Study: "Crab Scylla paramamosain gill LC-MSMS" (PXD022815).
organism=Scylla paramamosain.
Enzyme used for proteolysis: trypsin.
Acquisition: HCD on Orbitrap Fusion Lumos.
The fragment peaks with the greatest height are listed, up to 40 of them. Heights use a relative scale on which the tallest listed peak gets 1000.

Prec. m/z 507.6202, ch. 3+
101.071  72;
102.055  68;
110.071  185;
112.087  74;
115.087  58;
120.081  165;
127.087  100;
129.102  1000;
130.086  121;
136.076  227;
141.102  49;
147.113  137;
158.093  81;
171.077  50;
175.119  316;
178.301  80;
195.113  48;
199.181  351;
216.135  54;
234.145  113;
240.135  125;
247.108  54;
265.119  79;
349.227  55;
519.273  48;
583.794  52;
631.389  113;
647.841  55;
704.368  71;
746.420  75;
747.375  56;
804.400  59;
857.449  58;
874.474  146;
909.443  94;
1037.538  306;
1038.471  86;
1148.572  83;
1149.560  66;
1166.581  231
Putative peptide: LIKEYQDRLQSK
How sure: 0.99
PTMs: none | Calculated mass: 1519.8358 Da | Mass error: +1.9 ppm | Source protein: N-myc downstream regulated (O3P69_004730, A0AAW0UAY8) | Species: Scylla paramamosain
Peak labels: y1-18 (129.102), a2 (199.181), y8 (1037.538), y9 (1166.581), imm. Y (136.076), y7 (874.474), y1 (147.113), y1-17 (130.086), y5 (631.389), y2 (234.145), y9-18 (1148.572), y6 (746.420), imm. R-17 (112.087), imm. Q (101.071), imm. E (102.055), y9-17 (1149.560), y7-17 (857.449), y10(2+) (647.841), y2-18 (216.135), y9(2+) (583.794), y8(2+) (519.273)